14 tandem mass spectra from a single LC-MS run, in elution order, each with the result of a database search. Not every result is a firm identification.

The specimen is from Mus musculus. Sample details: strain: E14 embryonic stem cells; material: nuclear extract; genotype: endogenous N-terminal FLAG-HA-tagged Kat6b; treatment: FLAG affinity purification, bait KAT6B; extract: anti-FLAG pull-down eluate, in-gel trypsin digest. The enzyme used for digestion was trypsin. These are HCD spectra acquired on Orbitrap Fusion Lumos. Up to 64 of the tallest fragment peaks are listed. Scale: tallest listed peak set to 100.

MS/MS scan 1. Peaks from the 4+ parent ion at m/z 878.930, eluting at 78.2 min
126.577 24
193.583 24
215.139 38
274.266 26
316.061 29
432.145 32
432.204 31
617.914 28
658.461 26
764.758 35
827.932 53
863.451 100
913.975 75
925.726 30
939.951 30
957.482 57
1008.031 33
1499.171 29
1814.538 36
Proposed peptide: ITPDPAGSNTEEPSTTSTASNYPDVLTRPSLHR at M+1
Probability correct: 0.60
Close rivals: none
Annotation: 215.139 (b2) | 827.932 (y14^2) | 863.451 (y15^2) | 913.975 (y16^2) | 957.482 (y17^2) | 1008.031 (y18^2)

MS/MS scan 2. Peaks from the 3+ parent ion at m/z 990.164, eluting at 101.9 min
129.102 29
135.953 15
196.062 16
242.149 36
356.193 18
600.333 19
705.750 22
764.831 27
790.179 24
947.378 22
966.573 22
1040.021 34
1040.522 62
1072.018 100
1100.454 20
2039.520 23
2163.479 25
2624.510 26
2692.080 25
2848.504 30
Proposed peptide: LQNVEQLPPDEIKELC(cam)QSVM(ox)PAGIDK at M+1
Probability correct: 0.60
Close rivals: none
Annotation: 129.102 (y1-H2O) | 242.149 (b2) | 356.193 (b3) | 600.333 (y6) | 1040.021 (y19-CH4SO^2) | 1040.522 (y19-CH4SO^2 iso1) | 1072.018 (y19^2)

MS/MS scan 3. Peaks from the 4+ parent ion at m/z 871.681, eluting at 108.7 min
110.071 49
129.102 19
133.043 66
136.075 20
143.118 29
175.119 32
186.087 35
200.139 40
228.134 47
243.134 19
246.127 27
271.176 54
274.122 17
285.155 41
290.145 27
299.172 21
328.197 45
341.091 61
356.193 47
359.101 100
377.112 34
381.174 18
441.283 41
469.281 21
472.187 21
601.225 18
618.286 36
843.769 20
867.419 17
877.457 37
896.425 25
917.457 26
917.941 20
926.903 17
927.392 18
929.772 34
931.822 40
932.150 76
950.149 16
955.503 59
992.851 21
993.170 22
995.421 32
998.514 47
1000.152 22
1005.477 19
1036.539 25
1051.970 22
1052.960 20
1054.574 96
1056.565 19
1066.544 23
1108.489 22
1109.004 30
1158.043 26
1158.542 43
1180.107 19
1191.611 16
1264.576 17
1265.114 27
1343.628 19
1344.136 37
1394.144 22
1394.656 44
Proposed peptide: AGGLGINLTSANVVILHDIDC(cam)NPYNDKQAEDR at M+1
Probability correct: 0.95
Close rivals: none
Annotation: 110.071 (immonium H) | 133.043 (immonium C(cam)) | 136.075 (immonium Y) | 175.119 (y1) | 186.087 (b3) | 228.134 (internal GGL) | 271.176 (a4) | 285.155 (internal GIN) | 290.145 (y2) | 299.172 (b4) | 328.197 (a5) | 356.193 (b5) | 441.283 (a6) | 469.281 (b6) | 618.286 (y5) | 926.903 (y15^2) | 929.772 (y24^3) | 955.503 (b11) | 995.421 (y16^2) | 998.514 (b28^3) | 1005.477 (y26^3) | 1051.970 (y17^2) | 1108.489 (y18^2) | 1158.043 (y19^2) | 1158.542 (y19^2 iso1) | 1264.576 (y21^2) | 1343.628 (y23^2) | 1344.136 (y23^2 iso1) | 1394.144 (y24^2) | 1394.656 (y24^2 iso1)

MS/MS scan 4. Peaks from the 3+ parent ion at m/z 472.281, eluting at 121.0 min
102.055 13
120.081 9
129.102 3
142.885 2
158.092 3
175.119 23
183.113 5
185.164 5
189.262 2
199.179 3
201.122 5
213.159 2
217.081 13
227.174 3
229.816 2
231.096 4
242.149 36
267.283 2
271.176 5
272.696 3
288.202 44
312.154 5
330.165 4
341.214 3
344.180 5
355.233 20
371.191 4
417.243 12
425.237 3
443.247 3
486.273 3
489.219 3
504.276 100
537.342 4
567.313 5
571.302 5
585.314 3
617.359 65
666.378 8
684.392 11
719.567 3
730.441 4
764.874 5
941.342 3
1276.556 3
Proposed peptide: IQIVTEIISEIR at M+1
Probability correct: 0.99
Close rivals: none
Annotation: 102.055 (immonium E) | 158.092 (y1-NH3) | 175.119 (y1) | 183.113 (internal VT-H2O) | 185.164 (internal IV-CO) | 199.179 (internal II-CO) | 201.122 (internal VT) | 213.159 (internal IV) | 217.081 (internal SE) | 227.174 (internal II) | 231.096 (internal TE) | 242.149 (b2) | 271.176 (y2-NH3) | 288.202 (y2) | 312.154 (internal VTE-H2O) | 330.165 (internal VTE) | 341.214 (internal QIV) | 344.180 (internal TEI) | 355.233 (b3) | 417.243 (y3) | 443.247 (internal IVTE) | 504.276 (y4) | 537.342 (b5-H2O) | 617.359 (y5) | 666.378 (b6-H2O) | 684.392 (b6) | 730.441 (y6)

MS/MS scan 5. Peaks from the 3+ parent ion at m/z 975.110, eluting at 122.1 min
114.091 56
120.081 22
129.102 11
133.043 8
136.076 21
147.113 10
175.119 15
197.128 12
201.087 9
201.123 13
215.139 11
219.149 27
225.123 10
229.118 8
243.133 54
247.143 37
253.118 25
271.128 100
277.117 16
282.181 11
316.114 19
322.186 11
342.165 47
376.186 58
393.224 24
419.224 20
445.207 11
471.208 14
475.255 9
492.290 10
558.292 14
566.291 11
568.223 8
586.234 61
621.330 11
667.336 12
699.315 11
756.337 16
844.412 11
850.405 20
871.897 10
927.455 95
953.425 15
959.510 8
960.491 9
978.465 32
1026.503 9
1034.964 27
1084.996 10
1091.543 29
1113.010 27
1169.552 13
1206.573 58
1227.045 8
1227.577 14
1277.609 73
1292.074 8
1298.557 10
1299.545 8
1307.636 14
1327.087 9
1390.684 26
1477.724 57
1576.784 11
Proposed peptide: (ac)-VEAEDLGVYYC(cam)FQGSHVPYTFGGGTK
Probability correct: 0.90
Close rivals: none
Annotation: 114.091 (a1) | 120.081 (immonium F) | 129.102 (y1-H2O) | 133.043 (immonium C(cam)) | 136.076 (immonium Y) | 147.113 (y1) | 197.128 (internal VP) | 201.087 (internal EA) | 201.123 (internal DL-CO) | 229.118 (internal DL) | 243.133 (a2) | 253.118 (b2-H2O) | 271.128 (b2) | 316.114 (internal AED) | 342.165 (b3) | 419.224 (y5) | 471.208 (b4) | 566.291 (y6) | 568.223 (b5-H2O) | 586.234 (b5) | 667.336 (y7) | 699.315 (b6) | 756.337 (b7) | 871.897 (y16^2) | 927.455 (y9) | 953.425 (y17^2) | 1034.964 (y18^2) | 1113.010 (y20^2) | 1169.552 (y21^2) | 1307.636 (y13) | 1327.087 (y24^2)

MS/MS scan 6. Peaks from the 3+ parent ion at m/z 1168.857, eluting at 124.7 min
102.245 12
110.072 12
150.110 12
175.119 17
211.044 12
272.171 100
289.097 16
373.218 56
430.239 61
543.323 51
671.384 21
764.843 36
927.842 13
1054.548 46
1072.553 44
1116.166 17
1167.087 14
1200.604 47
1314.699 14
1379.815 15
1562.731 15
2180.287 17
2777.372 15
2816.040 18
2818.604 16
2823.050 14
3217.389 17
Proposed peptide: EGWTDSDSPEQEEVGDDAELLQC(cam)QLQLGTPR at M+2
Probability correct: 0.90
Close rivals: none
Annotation: 175.119 (y1) | 272.171 (y2) | 289.097 (internal QC(cam)) | 373.218 (y3) | 430.239 (y4) | 543.323 (y5) | 671.384 (y6) | 1054.548 (y9-H2O) | 1072.553 (y9) | 1200.604 (y10)

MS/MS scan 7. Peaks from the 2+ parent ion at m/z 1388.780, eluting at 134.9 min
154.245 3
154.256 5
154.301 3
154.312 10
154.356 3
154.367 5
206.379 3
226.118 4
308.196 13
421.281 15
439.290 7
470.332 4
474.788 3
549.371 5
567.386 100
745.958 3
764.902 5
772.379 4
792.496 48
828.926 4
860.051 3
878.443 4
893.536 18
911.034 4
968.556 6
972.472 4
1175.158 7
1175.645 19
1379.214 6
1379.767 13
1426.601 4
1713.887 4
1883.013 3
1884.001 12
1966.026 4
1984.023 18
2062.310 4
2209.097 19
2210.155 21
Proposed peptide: VLVDSLVDDDRTLQSLLTPQPPLLK at M+1
Probability correct: 0.85
Close rivals: none
Annotation: 226.118 (internal PQ) | 308.196 (internal PPL) | 421.281 (internal PPLL) | 470.332 (y4) | 567.386 (y5) | 792.496 (y7) | 828.926 (b15^2) | 893.536 (y8) | 1175.158 (y21^2) | 1379.767 (prec-NH3^2) | 1883.013 (b17) | 1884.001 (b17 iso1) | 1966.026 (b18-H2O)

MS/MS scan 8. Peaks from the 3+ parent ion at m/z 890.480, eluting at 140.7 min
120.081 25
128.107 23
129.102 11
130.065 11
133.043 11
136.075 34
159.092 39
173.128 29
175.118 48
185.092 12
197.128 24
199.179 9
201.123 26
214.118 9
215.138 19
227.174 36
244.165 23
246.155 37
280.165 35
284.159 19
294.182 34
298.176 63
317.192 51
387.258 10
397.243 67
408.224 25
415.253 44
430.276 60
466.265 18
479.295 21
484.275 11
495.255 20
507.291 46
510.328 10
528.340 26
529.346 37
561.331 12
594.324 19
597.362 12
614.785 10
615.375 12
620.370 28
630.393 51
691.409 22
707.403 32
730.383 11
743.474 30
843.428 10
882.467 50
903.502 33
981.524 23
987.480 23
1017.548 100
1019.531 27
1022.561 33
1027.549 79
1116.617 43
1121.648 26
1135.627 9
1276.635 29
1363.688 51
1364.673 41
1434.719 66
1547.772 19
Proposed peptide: LTTVISPPVNVIASC(cam)VNC(cam)LTVLAAR at M+1
Probability correct: 0.90
Close rivals: none
Annotation: 133.043 (immonium C(cam)) | 173.128 (internal TV-CO) | 175.118 (y1) | 185.092 (internal SP) | 197.128 (b2-H2O) | 201.123 (internal TV) | 214.118 (internal VN) | 215.138 (b2) | 246.155 (y2) | 294.182 (internal PPV) | 298.176 (b3-H2O) | 317.192 (y3) | 387.258 (a4) | 397.243 (b4-H2O) | 408.224 (internal PPVN) | 415.253 (b4) | 430.276 (y4) | 507.291 (internal PPVNV) | 510.328 (b5-H2O) | 528.340 (b5) | 529.346 (y5) | 597.362 (b6-H2O) | 615.375 (b6) | 630.393 (y6) | 743.474 (y7) | 903.502 (y8) | 1017.548 (y9) | 1027.549 (y19^2) | 1116.617 (y10) | 1121.648 (b11) | 1276.635 (y11) | 1363.688 (y12) | 1434.719 (y13)

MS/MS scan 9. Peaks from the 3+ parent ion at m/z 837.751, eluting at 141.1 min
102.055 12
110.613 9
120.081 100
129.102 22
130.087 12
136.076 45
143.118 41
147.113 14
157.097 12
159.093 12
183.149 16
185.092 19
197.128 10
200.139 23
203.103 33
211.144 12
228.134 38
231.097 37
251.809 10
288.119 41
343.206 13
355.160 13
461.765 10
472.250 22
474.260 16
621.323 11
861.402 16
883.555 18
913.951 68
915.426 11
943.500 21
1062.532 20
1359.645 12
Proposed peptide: TEGVSPIPQEIFEYLM(ox)DRLEK at M+1
Probability correct: 0.90
Close rivals: none
Annotation: 102.055 (immonium E) | 120.081 (immonium F) | 129.102 (y1-H2O) | 130.087 (y1-NH3) | 136.076 (immonium Y) | 147.113 (y1) | 157.097 (internal GV) | 183.149 (internal PI-CO) | 185.092 (internal SP) | 203.103 (a2) | 211.144 (internal PI) | 231.097 (b2) | 288.119 (b3) | 355.160 (internal PQE) | 913.951 (y14^2) | 1062.532 (y17^2) | 1359.645 (y10)

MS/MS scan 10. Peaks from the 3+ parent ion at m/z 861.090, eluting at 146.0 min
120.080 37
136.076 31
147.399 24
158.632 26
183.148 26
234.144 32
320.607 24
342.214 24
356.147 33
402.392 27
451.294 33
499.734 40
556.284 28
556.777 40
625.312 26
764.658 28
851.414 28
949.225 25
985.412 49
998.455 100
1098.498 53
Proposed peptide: QQC(cam)ILPEEIVASLLEDENTYSK at M+2
Probability correct: 0.60
Close rivals: none
Annotation: 136.076 (immonium Y) | 234.144 (y2) | 356.147 (internal PEE) | 625.312 (b5-H2O) | 851.414 (b7-H2O) | 985.412 (y8) | 998.455 (b8) | 1098.498 (y9)

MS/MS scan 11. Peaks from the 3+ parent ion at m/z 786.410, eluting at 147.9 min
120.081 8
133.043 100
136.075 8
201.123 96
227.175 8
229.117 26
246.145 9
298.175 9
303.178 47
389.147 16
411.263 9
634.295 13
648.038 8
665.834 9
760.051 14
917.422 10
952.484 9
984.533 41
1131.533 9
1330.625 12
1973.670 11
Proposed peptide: DIC(cam)PSILLLAQTLFHSQDQR at M+2
Probability correct: 0.90
Close rivals: none
Annotation: 120.081 (immonium F) | 133.043 (immonium C(cam)) | 201.123 (a2) | 227.175 (internal IL) | 229.117 (b2) | 298.175 (internal PSI) | 303.178 (y2) | 389.147 (b3) | 665.834 (y11^2) | 917.422 (y7) | 1131.533 (y9) | 1330.625 (y11)

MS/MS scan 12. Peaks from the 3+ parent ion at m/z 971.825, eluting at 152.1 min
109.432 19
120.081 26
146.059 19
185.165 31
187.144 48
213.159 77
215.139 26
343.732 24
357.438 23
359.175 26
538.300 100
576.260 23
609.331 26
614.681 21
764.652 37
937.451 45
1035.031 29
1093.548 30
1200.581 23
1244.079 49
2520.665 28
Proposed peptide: VLTLSEDSPYETLHSFISN(deam)AVAPFFK
Probability correct: 0.45
Close rivals: none
Annotation: 120.081 (immonium F) | 185.165 (a2) | 187.144 (internal LT-CO) | 213.159 (b2) | 215.139 (internal LT) | 538.300 (y4) | 609.331 (y5) | 1035.031 (y18^2) | 1200.581 (y21^2) | 1244.079 (y22^2)

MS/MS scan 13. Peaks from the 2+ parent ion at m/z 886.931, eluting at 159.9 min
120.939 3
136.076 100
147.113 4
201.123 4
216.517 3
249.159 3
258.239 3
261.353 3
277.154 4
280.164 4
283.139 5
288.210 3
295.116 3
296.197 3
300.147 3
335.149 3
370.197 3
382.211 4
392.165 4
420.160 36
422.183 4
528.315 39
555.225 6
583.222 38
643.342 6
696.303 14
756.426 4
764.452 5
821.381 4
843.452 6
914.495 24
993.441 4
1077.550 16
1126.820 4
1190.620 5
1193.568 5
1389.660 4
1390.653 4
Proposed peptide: C(pyrocam)LYYLYASLDPNAVK
Probability correct: 0.70
Close rivals: none
Annotation: 136.076 (immonium Y) | 147.113 (y1) | 201.123 (internal SL) | 249.159 (internal LY-CO) | 277.154 (internal LY) | 283.139 (internal PNA) | 370.197 (y7-NH3^2) | 382.211 (internal PNAV) | 392.165 (a3) | 420.160 (b3) | 528.315 (y5) | 555.225 (a4) | 583.222 (b4) | 643.342 (y6) | 696.303 (b5) | 756.426 (y7) | 843.452 (y8) | 914.495 (y9) | 1077.550 (y10)

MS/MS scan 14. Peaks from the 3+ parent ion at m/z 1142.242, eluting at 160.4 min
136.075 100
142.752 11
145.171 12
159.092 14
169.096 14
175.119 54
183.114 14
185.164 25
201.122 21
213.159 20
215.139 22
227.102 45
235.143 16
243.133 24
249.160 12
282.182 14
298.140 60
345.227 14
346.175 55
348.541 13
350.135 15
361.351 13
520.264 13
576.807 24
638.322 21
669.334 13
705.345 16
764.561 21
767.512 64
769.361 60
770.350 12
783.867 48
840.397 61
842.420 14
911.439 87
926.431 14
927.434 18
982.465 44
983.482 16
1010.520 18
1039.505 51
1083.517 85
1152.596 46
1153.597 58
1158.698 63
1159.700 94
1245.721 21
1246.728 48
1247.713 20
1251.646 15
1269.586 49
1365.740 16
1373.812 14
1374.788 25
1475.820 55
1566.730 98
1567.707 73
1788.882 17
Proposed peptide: VIPALSNWEQILYVTEPEAWTAAAMYQATR at M+2
Probability correct: 0.90
Close rivals: none
Annotation: 136.075 (immonium Y) | 159.092 (immonium W) | 175.119 (y1) | 185.164 (a2) | 213.159 (b2) | 298.140 (internal PEA) | 638.322 (y5) | 669.334 (internal PALSNW) | 769.361 (y6) | 783.867 (y14^2) | 840.397 (y7) | 911.439 (y8) | 982.465 (y9) | 1010.520 (b9) | 1083.517 (y10) | 1251.646 (b11) | 1269.586 (y11) | 1566.730 (y14)